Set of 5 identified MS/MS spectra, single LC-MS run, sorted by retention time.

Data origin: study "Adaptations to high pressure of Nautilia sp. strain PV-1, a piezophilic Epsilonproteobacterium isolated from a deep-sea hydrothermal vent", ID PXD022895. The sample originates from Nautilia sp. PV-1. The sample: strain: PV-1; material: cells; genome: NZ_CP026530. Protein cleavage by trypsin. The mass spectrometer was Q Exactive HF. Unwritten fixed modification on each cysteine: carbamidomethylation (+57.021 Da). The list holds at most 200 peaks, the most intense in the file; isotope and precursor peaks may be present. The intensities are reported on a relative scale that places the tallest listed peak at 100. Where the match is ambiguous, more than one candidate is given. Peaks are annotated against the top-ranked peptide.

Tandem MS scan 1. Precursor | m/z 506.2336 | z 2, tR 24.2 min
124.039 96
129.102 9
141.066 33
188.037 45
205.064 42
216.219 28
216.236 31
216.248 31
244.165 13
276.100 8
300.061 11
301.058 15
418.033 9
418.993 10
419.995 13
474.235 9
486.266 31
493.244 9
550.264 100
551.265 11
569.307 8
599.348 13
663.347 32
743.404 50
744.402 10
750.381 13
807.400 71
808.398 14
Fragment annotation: 493.244 [y4], 550.264 [y5 +G], 663.347 [y6 +I], 750.381 [y7 +S], 807.400 [y8 +G], 205.064 [b2 +GM(ox)], 129.102 [y1-H2O], 486.266 [y5-CH4SO], 599.348 [y6-CH4SO], 743.404 [y8-CH4SO], 141.066 [b2-CH4SO], 474.235 [precursor-CH4SO^2], 276.100 [internal GAM(ox)], 551.265 [y5 M+1], 744.402 [y8-CH4SO M+1], 808.398 [y8 M+1]
Possible identities:
1) GM(ox)GSIGAM(ox)QK | 99%

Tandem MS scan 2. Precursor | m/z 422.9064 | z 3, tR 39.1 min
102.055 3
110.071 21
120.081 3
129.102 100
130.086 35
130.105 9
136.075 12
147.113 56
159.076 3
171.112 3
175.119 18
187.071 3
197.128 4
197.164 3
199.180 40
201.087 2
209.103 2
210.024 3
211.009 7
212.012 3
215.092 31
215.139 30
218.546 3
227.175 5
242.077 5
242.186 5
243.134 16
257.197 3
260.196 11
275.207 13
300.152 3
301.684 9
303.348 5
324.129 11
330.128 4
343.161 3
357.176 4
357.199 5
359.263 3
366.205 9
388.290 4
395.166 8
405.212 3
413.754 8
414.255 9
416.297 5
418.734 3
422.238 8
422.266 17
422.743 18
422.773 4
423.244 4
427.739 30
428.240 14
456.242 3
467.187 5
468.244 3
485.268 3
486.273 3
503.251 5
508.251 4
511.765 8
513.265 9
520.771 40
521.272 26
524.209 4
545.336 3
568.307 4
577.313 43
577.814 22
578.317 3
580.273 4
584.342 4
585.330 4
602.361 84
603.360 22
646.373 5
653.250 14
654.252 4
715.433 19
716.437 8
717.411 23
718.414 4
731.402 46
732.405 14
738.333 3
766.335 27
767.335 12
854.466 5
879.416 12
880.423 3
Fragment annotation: 147.113 [y1 +K], 275.207 [y2 +K], 388.290 [y3 +I], 646.373 [y5 +EE], 717.411 [y6 +A], 854.466 [y7 +H], 427.739 [y7^2], 520.771 [y9^2 +GE], 577.313 [y10^2 +L], 227.175 [b2 +IL], 879.416 [b8], 129.102 [y1-H2O], 130.086 [y1-NH3], 257.197 [y2-H2O], 418.734 [y7-H2O^2], 511.765 [y9-H2O^2], 568.307 [y10-H2O^2], 199.180 [a2], 300.152 [internal LGE], 324.129 [internal GEH], 330.128 [internal AEE], 395.166 [internal GEHA], 467.187 [internal EHAE], 102.055 [immonium E], 110.071 [immonium H], 130.105 [y1-H2O M+1], 428.240 [y7^2 M+1], 521.272 [y9^2 M+1], 577.814 [y10^2 M+1], 578.317 [y10^2 M+2], 718.414 [y6 M+1], 880.423 [b8 M+1]
Possible identities:
1) ILGEHAEEIKK | 99%

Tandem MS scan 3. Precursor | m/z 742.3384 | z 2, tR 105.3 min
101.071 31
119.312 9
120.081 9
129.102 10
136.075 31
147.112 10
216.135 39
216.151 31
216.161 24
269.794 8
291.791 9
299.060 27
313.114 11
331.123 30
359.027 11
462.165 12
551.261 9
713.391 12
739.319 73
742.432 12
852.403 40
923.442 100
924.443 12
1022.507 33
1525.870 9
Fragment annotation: 551.261 [y5], 739.319 [y7 +GM], 852.403 [y8 +I], 923.442 [y9 +A], 1022.507 [y10 +V], 331.123 [b3 +DSQ], 462.165 [b4 +M], 313.114 [b3-H2O], 101.071 [immonium Q], 924.443 [y9 M+1]
Possible identities:
1) DSQMVAIGMGMTSR | 90%

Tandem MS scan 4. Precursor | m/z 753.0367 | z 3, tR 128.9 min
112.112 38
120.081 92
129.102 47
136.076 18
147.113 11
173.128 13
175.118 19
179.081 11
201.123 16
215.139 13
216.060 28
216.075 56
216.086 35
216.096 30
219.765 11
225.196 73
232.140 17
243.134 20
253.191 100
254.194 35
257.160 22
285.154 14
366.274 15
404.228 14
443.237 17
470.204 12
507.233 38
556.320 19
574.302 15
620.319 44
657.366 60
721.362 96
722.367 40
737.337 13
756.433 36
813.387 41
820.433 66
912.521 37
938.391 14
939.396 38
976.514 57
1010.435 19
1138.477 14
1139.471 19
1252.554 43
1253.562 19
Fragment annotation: 175.118 [y1 +R], 507.233 [y4 +NM(ox)A], 620.319 [y5 +I], 721.362 [y6 +T], 820.433 [y7 +V], 976.514 [y9 +GV], 285.154 [b4], 443.237 [y4-CH4SO], 556.320 [y5-CH4SO], 657.366 [y6-CH4SO], 756.433 [y7-CH4SO], 912.521 [y9-CH4SO], 257.160 [a4], 216.096 [internal GSA], 120.081 [immonium F], 722.367 [y6 M+1]
Possible identities:
1) GGGLFGSAEM(ox)TGSIGVVTINM(ox)AR | 90%

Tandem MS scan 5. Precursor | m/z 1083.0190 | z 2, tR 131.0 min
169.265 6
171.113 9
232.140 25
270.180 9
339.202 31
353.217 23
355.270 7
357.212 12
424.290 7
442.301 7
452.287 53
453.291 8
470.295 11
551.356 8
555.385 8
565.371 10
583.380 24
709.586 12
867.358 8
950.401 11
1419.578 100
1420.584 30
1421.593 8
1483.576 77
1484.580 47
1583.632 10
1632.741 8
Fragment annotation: 232.140 [y2 +GR], 867.358 [y7], 1483.576 [y12], 171.113 [b2 +GI], 270.180 [b3 +V], 357.212 [b4 +S], 470.295 [b5 +I], 583.380 [b6 +I], 950.401 [y8-CH4SO], 1419.578 [y12-CH4SO], 339.202 [b4-H2O], 452.287 [b5-H2O], 565.371 [b6-H2O], 442.301 [a5], 555.385 [a6], 453.291 [b5-H2O M+1], 1420.584 [y12-CH4SO M+1], 1421.593 [y12-CH4SO M+2], 1484.580 [y12 M+1]
Possible identities:
1) GIVSIIVPQEDM(ox)PYMEDGR | 85%